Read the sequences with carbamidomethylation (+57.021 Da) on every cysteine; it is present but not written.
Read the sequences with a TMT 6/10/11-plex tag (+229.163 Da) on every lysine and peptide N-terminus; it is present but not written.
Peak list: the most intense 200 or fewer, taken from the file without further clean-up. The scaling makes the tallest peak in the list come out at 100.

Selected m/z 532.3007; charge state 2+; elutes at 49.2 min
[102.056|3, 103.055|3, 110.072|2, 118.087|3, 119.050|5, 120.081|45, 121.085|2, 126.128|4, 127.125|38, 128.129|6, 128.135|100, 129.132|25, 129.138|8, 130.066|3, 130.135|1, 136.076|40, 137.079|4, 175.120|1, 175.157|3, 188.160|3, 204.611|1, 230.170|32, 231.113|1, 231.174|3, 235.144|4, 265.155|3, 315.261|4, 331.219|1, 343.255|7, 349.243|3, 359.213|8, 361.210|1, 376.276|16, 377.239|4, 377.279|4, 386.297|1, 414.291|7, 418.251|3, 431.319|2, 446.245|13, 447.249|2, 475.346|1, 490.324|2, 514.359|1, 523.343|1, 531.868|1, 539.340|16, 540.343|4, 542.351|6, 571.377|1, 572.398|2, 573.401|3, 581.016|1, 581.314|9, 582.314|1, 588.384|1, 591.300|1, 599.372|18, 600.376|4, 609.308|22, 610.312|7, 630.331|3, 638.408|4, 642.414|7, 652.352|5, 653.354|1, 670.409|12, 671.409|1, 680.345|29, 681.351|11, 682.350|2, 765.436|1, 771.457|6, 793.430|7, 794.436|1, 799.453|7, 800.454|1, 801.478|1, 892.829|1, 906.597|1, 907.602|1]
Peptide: LAQGAEFV
Confidence: near certain
Error: -4.1 ppm
Explained intensity: 57%
Cleavages seen: 7 of 7
Source protein: phosphoenolpyruvate carboxykinase (GTP) (pck2, Q6P3H6)
Protein's organism: Danio rerio
Precursor neutral mass: 1062.587 Da
Peptide ends: one end was not made by the enzyme
Order not shown by the fragments: none
Fragment ions:
* 128.135 = tag reporter
* 120.081 = F immonium
* 127.125 = tag reporter
* 230.170 = intact tag
* 129.132 = tag reporter
* 599.372 = b4
* 670.409 = b5
* 129.138 = tag reporter
* 642.414 = a5
* 343.255 = b1
* 799.453 = b6
* 414.291 = b2
* 542.351 = b3
* 771.457 = a6
* 128.129 = tag reporter
* 600.376 = b4 iso1
* 126.128 = tag reporter
* 315.261 = a1
* 102.056 = E immonium
* 231.174 = intact tag iso1
* 118.087 = y1
* 265.155 = y2
* 121.085 = F immonium iso1
* 571.377 = a4
* 800.454 = b6 iso1
* 671.409 = b5 iso1
* 386.297 = a2
* 130.135 = tag reporter
* 514.359 = a3

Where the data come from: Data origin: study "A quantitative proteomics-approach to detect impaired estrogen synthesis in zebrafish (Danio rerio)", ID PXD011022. Taxonomy: Danio rerio. Sample details: material: liver; time: 21 days exposure. enzyme=trypsin. For these measurements the instrument was Q Exactive.